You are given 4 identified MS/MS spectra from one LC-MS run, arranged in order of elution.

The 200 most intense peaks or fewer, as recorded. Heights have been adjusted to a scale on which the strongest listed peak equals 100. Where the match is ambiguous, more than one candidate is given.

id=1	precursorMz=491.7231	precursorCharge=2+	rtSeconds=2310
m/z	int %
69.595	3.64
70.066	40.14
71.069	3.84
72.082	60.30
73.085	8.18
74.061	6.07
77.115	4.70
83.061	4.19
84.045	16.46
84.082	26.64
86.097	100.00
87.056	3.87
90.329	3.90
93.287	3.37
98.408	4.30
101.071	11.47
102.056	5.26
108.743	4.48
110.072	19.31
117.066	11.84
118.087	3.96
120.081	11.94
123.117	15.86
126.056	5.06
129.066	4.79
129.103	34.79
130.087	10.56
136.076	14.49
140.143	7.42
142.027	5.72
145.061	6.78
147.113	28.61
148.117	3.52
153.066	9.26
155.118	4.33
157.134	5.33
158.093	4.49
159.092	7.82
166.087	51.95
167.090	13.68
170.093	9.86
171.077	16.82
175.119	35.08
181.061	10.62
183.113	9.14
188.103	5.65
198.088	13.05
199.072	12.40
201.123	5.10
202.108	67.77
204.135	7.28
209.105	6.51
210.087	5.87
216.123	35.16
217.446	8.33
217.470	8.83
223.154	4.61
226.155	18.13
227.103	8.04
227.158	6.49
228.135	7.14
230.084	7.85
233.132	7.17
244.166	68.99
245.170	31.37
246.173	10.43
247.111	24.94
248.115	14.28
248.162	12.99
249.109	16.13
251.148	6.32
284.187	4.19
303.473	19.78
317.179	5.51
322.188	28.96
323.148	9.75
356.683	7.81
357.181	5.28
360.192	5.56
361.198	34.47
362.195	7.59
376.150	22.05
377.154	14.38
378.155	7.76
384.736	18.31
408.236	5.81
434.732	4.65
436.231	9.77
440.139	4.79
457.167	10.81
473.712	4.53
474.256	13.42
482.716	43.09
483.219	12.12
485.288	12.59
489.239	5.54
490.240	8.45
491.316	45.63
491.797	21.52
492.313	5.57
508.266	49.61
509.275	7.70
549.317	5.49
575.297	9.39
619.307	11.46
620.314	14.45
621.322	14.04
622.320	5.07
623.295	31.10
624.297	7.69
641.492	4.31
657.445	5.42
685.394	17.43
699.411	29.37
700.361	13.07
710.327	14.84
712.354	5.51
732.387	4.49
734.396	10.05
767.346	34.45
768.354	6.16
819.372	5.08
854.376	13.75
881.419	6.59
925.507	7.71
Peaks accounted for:
| m/z | ion |
|---|---|
| 84.045 | Imm-Q-NH3 |
| 101.071 | a(1) |
| 120.081 | Imm-F |
| 158.093 | y(1)-NH3 |
| 159.092 | Imm-W |
| 175.119 | y(1) |
| 188.103 | a(2) |
| 198.088 | b(2)-H2O |
| 199.072 | b(2)-NH3 |
| 322.188 | y(2) |
| 457.167 | b(5)-H2O |
| 482.716 | p-H2O²⁺ |
| 483.219 | p-H2O²⁺ iso1 |
| 508.266 | y(3) |
| 509.275 | y(3) iso1 |
| 623.295 | y(4) |
| 624.297 | y(4) iso1 |
| 710.327 | y(5) |
| 767.346 | y(6) |
| 768.354 | y(6) iso1 |
| 854.376 | y(7) |
Rank 1: QSGSDWFR
How sure: 99%
Precursor error: +1.2 ppm

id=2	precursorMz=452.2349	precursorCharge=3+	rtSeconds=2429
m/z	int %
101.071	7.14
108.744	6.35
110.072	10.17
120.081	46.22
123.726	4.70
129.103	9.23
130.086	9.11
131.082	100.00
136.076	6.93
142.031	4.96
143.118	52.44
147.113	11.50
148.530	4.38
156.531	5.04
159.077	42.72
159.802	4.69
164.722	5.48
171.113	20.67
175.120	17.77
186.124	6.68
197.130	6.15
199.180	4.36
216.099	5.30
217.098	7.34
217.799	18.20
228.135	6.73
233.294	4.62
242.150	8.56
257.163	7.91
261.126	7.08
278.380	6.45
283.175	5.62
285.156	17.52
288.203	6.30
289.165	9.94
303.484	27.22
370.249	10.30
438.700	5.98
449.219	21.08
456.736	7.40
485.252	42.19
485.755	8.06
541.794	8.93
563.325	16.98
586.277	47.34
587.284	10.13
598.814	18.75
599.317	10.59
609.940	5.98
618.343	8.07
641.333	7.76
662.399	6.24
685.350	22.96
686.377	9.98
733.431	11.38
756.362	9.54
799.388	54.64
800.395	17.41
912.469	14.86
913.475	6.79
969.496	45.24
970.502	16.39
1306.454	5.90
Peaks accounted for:
| m/z | ion |
|---|---|
| 110.072 | Imm-H |
| 131.082 | a(2) |
| 143.118 | internal GI-CO |
| 159.077 | b(2) |
| 171.113 | internal GI |
| 175.120 | y(1) |
| 216.099 | b(3) |
| 228.135 | internal LN |
| 285.156 | internal GLN |
| 288.203 | y(2) |
| 449.219 | y(3) |
| 456.736 | y(7)²⁺ |
| 485.252 | y(8)²⁺ |
| 485.755 | y(8)²⁺ iso1 |
| 541.794 | y(9)²⁺ |
| 586.277 | y(4) |
| 587.284 | y(4) iso1 |
| 598.814 | y(11)²⁺ |
| 599.317 | y(11)²⁺ iso1 |
| 685.350 | y(5) |
| 799.388 | y(6) |
| 800.395 | y(6) iso1 |
| 912.469 | y(7) |
| 913.475 | y(7) iso1 |
| 969.496 | y(8) |
| 970.502 | y(8) iso1 |
Rank 1: SAGGIGLNVHC[+58.0055]IR
How sure: 90%

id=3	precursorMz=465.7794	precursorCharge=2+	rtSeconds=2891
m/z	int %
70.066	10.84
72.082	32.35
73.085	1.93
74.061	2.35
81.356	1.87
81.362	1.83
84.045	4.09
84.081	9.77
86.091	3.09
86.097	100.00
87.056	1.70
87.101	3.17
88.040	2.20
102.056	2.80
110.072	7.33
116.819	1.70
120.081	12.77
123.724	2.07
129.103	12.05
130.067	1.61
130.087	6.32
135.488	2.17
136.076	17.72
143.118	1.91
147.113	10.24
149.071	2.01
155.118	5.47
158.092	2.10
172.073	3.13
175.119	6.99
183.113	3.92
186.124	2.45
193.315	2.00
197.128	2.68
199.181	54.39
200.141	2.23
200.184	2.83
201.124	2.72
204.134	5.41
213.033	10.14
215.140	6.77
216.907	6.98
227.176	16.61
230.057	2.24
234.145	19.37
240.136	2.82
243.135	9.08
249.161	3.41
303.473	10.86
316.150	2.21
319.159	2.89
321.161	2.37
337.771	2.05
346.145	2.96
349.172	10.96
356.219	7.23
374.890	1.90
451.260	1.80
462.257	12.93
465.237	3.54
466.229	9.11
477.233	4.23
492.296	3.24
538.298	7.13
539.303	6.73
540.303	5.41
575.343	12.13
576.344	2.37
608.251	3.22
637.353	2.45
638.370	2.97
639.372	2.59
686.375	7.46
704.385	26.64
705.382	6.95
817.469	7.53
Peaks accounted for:
| m/z | ion |
|---|---|
| 84.045 | Imm-E-H2O |
| 84.081 | Imm-K-NH3 |
| 86.097 | Imm-L/I |
| 87.101 | Imm-L/I iso1 |
| 88.040 | Imm-D |
| 102.056 | Imm-E |
| 129.103 | y(1)-H2O |
| 130.087 | y(1)-NH3 |
| 147.113 | y(1) |
| 199.181 | a(2) |
| 200.184 | a(2) iso1 |
| 215.140 | internal LE-CO |
| 227.176 | b(2) |
| 234.145 | y(2) |
| 243.135 | internal LE |
| 316.150 | internal LDS |
| 349.172 | y(3) |
| 356.219 | b(3) |
| 462.257 | y(4) |
| 575.343 | y(5) |
| 576.344 | y(5) iso1 |
| 686.375 | y(6)-H2O |
| 704.385 | y(6) |
| 705.382 | y(6) iso1 |
| 817.469 | y(7) |
Rank 1: LLEILDSK
How sure: 99%
Precursor error: +1.0 ppm

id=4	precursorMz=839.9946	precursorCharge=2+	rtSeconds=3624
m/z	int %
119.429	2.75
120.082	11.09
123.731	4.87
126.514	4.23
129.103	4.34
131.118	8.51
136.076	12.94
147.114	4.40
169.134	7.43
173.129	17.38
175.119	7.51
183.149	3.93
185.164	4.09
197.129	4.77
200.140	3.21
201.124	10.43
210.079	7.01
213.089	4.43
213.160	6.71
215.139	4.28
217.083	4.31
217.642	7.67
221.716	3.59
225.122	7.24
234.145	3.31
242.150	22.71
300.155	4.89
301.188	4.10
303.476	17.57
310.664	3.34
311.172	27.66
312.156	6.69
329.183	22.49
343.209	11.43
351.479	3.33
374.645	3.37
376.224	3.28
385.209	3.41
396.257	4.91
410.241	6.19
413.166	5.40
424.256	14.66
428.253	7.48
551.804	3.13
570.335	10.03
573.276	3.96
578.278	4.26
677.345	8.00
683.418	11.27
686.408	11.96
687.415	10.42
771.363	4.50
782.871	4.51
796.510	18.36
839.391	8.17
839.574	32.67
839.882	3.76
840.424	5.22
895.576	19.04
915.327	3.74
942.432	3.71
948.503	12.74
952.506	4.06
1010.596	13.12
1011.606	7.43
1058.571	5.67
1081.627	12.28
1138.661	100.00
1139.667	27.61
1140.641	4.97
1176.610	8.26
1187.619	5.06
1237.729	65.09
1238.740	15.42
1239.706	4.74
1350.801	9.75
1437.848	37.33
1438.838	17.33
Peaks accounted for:
| m/z | ion |
|---|---|
| 173.129 | internal SI-CO |
| 175.119 | y(1) |
| 185.164 | internal IV-CO |
| 201.124 | internal SI |
| 213.160 | internal IV |
| 225.122 | b(2)-NH3 |
| 242.150 | b(2) |
| 301.188 | a(3) |
| 311.172 | b(3)-H2O |
| 312.156 | b(3)-NH3 |
| 329.183 | b(3) |
| 343.209 | y(3) |
| 424.256 | b(4)-H2O |
| 428.253 | internal QSIV |
| 570.335 | y(5) |
| 683.418 | y(6) |
| 796.510 | y(7) |
| 895.576 | y(8) |
| 1010.596 | y(9) |
| 1011.606 | y(9) iso1 |
| 1081.627 | y(10) |
| 1138.661 | y(11) |
| 1139.667 | y(11) iso1 |
| 1237.729 | y(12) |
| 1238.740 | y(12) iso1 |
| 1350.801 | y(13) |
| 1437.848 | y(14) |
Rank 1: LQSIVGADVLINLPAR
How sure: 99%
Precursor error: -1.8 ppm
Looks chimeric with: EFDLDIGTIVGTSGEK (2+), giving y(1) 147.114, y(6) 578.278, y(7) 677.345, y(10) 948.503, y(12) 1176.610

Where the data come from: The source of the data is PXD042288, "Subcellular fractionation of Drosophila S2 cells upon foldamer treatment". The biological source of the sample is Drosophila melanogaster. Digested with trypsin. Peptides were fragmented with HCD and the spectra were recorded on Q Exactive HF.